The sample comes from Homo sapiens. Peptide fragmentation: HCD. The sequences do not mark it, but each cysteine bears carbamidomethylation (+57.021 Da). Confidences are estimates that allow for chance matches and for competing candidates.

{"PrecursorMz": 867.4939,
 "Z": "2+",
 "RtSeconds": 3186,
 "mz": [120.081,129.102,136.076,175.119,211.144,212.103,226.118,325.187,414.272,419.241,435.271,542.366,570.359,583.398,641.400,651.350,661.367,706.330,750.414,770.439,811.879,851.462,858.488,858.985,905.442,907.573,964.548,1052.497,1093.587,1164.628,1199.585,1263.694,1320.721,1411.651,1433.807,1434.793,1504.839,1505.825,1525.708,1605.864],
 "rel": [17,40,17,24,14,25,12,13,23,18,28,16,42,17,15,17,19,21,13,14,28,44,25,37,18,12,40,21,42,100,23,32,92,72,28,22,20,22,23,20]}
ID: KTALGVAELTVTDLFR [99%]
Modified residues: none | Calculated mass: 1732.9723 Da | Matched intensity: 59% | Backbone bonds with an ion: 12 of 15 | From protein: Lysophosphatidylcholine acyltransferase 1 (LPCAT1, Q8NF37) | Residues: 446-461 | Protein's organism: Homo sapiens | Order not shown by the fragments: K1-T2, T12-D13, L14-F15
Annotated peaks:
- 120.081: F immonium
- 175.119: y_1
- 414.272: b_4
- 435.271: y_3
- 542.366: a_6
- 570.359: b_6
- 641.400: b_7
- 651.350: y_5
- 750.414: y_6
- 770.439: b_8
- 851.462: y_7
- 858.488: p-H2O²⁺
- 858.985: p-NH3²⁺
- 964.548: y_8
- 1093.587: y_9
- 1164.628: y_10
- 1263.694: y_11
- 1320.721: y_12
- 1433.807: y_13
- 1504.839: y_14